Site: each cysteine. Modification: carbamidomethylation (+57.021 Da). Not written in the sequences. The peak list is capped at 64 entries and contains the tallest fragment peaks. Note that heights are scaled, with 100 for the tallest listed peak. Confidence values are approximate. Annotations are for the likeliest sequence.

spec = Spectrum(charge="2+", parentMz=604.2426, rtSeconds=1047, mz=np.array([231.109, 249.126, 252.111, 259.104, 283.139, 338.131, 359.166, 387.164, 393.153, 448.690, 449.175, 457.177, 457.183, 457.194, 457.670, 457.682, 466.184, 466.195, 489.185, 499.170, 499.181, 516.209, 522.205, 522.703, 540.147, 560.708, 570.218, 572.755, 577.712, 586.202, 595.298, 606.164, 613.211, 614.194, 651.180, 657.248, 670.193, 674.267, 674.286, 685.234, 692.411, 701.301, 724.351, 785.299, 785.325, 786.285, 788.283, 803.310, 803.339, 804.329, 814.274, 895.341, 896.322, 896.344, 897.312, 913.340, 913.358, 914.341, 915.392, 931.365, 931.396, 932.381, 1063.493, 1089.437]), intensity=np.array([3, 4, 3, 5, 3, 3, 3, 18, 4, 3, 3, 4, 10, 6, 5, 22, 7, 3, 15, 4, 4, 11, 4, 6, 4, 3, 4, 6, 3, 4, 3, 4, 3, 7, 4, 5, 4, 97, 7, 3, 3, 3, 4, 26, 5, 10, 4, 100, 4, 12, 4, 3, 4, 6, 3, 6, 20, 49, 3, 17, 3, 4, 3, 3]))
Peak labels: y6 = 803.310; y5 = 674.267; y7-NH3 = 914.341; y6-H2O = 785.299; y7-H2O = 913.358; b3-H2O = 387.164; y7 = 931.365; y3 = 489.185; b4-H2O = 516.209; y7-H2O(2+) = 457.183; y6-NH3 = 786.285; y7(2+) = 466.184; b2-H2O = 259.104; y5-NH3 = 657.248; y7-NH3(2+) = 457.670; a2 = 249.126; y4-NH3 = 586.202; y6-H2O(2+) = 393.153; b6-H2O = 701.301
Interpretation: EFQEANY(+79.97)AR
Certainty: very strong
Competing matches: -
Mods: phosphorylation on Y7
Monoisotopic mass: 1206.4707 Da
Intensity explained: 67%
Source protein: Polyhomeotic-like protein 1 (PHC1, P78364)
Protein positions: 844-852
Residues whose order the peaks leave open: E1-F2, A5-N6, Y7-R9

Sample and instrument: Sample source (organism): Homo sapiens. Recorded for this sample: strain: HEK293T; material: cell lysate; extract: TiO2 phosphopeptide enrichment. Protease: trypsin.